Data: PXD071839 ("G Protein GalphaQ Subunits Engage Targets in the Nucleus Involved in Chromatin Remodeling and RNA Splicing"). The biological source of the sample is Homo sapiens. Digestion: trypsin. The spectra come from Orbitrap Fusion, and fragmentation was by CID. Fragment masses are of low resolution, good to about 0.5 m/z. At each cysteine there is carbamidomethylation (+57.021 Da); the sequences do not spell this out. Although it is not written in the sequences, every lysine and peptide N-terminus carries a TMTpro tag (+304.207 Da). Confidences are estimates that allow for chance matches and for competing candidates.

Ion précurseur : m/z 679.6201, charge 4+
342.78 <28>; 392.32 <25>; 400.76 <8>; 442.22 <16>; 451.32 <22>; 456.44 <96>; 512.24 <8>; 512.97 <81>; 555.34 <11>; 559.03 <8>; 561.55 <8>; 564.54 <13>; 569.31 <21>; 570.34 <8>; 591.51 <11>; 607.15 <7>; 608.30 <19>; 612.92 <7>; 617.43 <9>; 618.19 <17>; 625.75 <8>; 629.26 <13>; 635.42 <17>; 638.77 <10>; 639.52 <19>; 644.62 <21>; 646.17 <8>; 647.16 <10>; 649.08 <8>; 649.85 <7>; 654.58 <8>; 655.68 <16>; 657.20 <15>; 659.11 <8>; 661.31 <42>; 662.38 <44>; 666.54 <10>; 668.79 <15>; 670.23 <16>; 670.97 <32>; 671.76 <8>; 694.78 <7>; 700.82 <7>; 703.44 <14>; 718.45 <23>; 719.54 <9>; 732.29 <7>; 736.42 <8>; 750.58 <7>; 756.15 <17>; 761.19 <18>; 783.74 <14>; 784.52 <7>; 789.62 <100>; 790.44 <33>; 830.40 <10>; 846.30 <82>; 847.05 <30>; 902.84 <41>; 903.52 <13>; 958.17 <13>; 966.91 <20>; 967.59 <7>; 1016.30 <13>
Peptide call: HIEVQILGDQYGNILHLYER at M+1, favoured, 70% or HIEVQILGDQYGN[Deamidated]ILHLYER, outside chance, 10% or HIEVQILGDQ[Deamidated]YGNILHLYER, outside chance, 5% or other, outside chance, 15%
Measured neutral mass: 2714.451 Da (M+1 peak)
Marked peaks, taking the likeliest candidate:
789.62  y(13)++
456.44  b(5)++
846.30  y(14)++
512.97  b(6)++
902.84  y(15)++
342.78  b(3)++
392.32  b(4)++
569.31  b(7)++
966.91  y(16)++
639.52  y(10)++
761.19  y(12)++
442.22  b(1)
655.68  b(9)++
703.44  y(11)++
564.54  y(14)+++
1016.30  y(17)++
555.34  b(2)
830.40  y(6)